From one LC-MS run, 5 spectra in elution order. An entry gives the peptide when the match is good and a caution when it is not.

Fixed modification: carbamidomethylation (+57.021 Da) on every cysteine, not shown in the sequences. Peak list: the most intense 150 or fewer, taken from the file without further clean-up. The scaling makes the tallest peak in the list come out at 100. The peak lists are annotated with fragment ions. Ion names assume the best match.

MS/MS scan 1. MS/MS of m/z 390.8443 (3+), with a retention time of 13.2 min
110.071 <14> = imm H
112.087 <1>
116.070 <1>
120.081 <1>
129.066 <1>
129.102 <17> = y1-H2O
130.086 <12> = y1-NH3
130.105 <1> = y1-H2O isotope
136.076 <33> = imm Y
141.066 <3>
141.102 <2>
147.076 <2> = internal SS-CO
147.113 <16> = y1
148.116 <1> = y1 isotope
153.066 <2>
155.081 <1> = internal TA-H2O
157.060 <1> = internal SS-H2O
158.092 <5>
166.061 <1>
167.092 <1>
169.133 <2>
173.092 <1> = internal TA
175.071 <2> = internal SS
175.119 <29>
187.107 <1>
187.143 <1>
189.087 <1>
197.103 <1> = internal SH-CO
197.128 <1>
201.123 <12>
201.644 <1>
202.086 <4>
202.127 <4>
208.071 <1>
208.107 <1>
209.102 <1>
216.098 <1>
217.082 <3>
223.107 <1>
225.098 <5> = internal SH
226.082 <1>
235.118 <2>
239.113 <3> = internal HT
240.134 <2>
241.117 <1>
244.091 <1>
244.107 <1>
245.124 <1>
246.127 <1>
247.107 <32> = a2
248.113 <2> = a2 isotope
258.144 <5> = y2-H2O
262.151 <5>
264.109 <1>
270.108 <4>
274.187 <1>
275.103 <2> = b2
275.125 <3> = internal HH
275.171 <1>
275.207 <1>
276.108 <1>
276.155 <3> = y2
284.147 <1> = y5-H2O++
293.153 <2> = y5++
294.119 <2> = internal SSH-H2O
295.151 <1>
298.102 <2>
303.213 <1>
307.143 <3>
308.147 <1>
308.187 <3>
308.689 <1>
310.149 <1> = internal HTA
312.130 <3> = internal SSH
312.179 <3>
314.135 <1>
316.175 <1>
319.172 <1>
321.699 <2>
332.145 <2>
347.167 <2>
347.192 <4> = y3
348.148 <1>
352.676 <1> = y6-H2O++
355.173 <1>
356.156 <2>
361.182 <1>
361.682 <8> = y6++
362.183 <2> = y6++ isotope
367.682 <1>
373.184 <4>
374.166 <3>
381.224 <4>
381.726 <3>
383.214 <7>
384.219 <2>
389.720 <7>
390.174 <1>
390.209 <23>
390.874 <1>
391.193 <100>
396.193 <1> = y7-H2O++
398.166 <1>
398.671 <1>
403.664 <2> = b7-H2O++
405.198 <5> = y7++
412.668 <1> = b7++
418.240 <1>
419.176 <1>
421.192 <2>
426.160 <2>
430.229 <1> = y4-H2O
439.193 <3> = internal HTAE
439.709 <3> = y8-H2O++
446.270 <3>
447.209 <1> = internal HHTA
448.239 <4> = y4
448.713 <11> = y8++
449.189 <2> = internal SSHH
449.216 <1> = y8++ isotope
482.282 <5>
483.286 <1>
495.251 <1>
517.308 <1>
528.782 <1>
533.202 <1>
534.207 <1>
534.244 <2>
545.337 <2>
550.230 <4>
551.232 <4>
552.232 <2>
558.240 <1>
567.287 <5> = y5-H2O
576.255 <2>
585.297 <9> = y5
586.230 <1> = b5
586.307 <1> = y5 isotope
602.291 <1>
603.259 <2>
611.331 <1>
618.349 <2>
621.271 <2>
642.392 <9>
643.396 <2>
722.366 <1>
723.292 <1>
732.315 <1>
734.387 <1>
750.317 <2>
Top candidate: (pyro)-QYSSHHTAEK (prob. 99%)
Modified residues: cyclisation to pyroglutamate on the N-terminus | Error: +0.8 ppm | Order not fixed by the main ion series: Q1-Y2

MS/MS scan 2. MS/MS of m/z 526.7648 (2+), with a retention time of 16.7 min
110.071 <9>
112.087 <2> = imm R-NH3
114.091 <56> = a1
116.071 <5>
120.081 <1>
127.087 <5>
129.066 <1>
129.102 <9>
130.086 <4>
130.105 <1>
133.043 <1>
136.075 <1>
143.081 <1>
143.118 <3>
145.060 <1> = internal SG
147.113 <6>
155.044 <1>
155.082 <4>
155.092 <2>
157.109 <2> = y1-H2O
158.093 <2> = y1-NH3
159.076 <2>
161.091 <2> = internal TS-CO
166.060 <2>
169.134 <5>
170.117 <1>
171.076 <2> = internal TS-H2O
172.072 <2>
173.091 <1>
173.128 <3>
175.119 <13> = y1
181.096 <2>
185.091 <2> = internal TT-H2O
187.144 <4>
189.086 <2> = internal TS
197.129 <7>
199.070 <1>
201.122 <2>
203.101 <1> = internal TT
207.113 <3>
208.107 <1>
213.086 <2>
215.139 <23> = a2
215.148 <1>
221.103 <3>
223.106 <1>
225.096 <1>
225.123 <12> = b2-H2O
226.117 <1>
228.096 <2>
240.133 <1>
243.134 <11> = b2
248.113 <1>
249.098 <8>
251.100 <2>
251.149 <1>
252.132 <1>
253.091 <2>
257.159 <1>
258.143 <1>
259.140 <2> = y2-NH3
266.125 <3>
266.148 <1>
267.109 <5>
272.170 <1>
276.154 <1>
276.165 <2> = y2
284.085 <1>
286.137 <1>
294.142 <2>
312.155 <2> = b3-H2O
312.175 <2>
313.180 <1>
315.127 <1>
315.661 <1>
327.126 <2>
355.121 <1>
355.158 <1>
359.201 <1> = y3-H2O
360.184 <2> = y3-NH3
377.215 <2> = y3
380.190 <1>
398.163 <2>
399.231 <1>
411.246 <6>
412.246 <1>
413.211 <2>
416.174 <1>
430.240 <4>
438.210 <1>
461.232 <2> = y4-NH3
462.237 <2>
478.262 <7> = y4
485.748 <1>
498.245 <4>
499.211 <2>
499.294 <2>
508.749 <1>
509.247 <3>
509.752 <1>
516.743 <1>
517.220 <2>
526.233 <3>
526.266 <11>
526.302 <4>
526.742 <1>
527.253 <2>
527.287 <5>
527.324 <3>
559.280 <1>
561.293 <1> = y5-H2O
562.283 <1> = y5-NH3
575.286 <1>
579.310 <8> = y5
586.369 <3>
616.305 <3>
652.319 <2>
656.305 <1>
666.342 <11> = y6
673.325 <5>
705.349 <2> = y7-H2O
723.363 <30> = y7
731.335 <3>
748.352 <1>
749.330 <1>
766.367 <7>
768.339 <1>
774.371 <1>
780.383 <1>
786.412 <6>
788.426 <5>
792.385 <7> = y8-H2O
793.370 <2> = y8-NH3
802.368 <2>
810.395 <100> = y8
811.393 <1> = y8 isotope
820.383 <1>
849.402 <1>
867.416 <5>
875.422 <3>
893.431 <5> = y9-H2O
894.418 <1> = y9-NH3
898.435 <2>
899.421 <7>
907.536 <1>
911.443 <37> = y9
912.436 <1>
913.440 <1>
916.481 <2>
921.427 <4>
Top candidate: (ac)-VTSGSTTTTR (prob. 99%)
Modified residues: acetylation on the N-terminus | Error: +0.5 ppm | Order not fixed by the main ion series: none

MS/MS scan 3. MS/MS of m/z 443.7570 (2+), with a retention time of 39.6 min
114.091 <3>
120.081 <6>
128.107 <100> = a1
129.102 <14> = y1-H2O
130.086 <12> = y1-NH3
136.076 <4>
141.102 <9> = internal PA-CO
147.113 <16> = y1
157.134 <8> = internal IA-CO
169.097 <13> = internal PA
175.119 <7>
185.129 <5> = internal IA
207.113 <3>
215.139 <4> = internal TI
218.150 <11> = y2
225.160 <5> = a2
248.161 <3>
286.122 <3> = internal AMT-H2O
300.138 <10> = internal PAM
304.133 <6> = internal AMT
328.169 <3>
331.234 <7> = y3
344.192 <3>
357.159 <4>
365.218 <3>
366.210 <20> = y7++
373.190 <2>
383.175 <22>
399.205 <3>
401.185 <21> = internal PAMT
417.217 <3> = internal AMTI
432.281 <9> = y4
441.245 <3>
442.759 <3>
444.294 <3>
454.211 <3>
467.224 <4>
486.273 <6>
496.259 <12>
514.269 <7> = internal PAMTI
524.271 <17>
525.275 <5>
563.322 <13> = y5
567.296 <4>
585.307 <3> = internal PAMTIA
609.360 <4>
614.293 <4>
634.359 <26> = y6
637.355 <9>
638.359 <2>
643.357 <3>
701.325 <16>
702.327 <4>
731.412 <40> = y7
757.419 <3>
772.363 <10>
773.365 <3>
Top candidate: (ac)-IPAMTIAK (prob. 99%)
Modified residues: acetylation on the N-terminus | Error: +0.1 ppm | Order not fixed by the main ion series: none

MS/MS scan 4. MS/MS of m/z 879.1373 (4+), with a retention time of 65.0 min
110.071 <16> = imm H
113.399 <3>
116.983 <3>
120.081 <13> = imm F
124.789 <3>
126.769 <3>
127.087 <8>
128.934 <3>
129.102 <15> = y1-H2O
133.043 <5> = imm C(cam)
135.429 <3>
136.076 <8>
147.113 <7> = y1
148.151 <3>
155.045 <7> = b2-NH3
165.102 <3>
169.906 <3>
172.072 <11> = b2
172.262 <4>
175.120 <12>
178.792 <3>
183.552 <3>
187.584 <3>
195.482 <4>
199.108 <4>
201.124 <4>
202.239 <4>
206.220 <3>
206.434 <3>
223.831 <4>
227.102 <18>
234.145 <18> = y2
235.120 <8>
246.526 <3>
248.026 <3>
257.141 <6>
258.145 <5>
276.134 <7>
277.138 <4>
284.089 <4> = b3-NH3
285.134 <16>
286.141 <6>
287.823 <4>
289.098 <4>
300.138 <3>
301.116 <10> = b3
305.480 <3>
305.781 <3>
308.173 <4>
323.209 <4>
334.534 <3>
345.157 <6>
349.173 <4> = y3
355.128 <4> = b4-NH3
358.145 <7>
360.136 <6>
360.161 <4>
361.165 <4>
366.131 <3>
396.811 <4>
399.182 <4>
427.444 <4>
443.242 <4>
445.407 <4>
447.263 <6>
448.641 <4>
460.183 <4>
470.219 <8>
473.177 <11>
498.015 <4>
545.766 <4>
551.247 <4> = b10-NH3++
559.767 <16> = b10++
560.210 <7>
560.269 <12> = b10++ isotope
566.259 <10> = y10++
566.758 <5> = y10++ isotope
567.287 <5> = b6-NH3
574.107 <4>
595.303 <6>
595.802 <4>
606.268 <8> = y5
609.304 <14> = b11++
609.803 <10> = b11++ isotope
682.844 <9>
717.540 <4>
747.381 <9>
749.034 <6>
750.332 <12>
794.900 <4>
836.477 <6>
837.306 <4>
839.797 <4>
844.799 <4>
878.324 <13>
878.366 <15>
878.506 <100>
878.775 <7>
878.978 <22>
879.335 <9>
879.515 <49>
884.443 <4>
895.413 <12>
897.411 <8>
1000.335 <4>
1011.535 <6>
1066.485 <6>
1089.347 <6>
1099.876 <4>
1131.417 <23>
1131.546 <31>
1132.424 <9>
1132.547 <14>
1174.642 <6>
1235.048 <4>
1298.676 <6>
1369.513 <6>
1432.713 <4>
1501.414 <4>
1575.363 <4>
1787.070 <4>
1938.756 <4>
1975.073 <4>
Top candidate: GNEALVHHMEVFQCAPEMDSVPHFSGPCDSK with an M+1 precursor (prob. 60%)

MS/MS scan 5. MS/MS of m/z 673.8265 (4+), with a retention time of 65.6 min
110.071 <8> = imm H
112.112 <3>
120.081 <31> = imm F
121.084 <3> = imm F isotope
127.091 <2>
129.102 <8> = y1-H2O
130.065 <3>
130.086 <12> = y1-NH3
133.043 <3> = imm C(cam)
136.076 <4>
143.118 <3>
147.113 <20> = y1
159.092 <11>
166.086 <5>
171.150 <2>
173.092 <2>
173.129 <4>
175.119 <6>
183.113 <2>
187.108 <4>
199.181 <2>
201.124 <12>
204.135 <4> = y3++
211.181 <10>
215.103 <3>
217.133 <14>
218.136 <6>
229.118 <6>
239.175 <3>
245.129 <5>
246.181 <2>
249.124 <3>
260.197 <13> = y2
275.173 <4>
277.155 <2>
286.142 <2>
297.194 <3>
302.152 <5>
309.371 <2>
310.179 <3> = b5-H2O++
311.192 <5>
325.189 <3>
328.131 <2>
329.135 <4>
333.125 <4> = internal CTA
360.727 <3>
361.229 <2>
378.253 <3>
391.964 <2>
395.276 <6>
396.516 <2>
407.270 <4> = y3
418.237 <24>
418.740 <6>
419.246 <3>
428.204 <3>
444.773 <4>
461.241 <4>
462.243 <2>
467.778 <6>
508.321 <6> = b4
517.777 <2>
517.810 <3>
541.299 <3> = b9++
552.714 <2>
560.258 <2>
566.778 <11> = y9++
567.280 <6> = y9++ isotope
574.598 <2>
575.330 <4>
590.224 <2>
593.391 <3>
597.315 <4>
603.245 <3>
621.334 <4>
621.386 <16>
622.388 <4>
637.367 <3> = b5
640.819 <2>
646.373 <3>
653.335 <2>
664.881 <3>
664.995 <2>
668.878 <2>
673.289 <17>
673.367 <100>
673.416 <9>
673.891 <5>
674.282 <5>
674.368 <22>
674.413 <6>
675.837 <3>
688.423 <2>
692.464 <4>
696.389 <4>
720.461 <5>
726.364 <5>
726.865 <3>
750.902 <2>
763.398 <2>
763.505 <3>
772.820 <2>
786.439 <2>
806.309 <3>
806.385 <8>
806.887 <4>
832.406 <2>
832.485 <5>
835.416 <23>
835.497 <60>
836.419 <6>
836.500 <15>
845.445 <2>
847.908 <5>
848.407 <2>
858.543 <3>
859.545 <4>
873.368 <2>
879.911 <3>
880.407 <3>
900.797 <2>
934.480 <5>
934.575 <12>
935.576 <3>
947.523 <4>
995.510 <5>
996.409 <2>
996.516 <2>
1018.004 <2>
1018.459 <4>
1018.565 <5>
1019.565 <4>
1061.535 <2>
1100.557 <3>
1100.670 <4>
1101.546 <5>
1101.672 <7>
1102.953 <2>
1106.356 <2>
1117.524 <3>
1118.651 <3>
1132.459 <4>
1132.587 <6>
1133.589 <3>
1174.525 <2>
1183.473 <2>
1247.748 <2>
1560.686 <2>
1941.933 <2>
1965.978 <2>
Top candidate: (ac)-LVRPEVDVMCTAFHDNEETFLK (prob. 90%)
Modified residues: acetylation on the N-terminus | Error: +3.6 ppm | Order not fixed by the main ion series: L1-P4, V6-M9, C10-F13, H14-T19

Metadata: Sample organism: Homo sapiens. Sample details: clinical group: histologically normal; time: adult; material: adrenal gland; extract: SDS-PAGE gel protein fractionation; method: gel fractionation, LTQ Orbitrap Elite; fraction: 12. The sample was digested using trypsin. Fragmentation used: HCD.